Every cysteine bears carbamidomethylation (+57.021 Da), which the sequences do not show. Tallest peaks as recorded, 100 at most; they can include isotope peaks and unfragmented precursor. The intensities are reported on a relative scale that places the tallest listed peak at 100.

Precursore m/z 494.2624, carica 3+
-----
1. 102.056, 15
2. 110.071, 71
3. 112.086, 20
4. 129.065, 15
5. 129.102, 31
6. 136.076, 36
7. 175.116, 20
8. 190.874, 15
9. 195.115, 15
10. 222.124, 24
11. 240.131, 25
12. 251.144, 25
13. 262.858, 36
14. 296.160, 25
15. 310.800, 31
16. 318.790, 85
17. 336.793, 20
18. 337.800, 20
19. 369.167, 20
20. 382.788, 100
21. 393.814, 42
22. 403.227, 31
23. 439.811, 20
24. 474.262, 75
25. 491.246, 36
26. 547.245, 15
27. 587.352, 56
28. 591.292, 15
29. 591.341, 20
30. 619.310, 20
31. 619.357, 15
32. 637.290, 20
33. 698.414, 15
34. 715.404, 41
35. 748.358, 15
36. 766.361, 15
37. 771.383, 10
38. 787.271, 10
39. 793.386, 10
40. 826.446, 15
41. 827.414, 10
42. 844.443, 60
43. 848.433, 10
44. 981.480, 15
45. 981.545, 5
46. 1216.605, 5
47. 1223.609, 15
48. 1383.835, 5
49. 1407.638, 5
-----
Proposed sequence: EKEIHEQIAVER (confidence 0.99)
PTMs: none
Cleavages seen: 8 of 11
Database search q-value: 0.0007
Source protein: Sperm flagellar 2 (SPEF2, A0A5F9D3V7)
Protein's organism: Oryctolagus cuniculus
Observed mass: 1479.765 Da
Residues the ladder does not order: E1-K2, E3-I4, V10-E11
Fragment annotation:
102.056 a1+
110.071 immonium H
112.086 immonium R-NH3
175.116 y1+
240.131 b2-H2O+
369.167 b3-H2O+
403.227 y3+
474.262 y4+
491.246 y8++
587.352 y5+
619.310 b5-H2O+
715.404 y6+
748.358 b6-H2O+
766.361 b6+
826.446 y7-H2O+
827.414 y7-NH3+
844.443 y7+
1223.609 y10+

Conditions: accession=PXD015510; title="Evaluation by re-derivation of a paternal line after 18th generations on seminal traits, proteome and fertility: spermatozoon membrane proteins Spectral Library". organism=Oryctolagus cuniculus cuniculus. Digestion: trypsin. MS/MS acquired on TripleTOF 5600.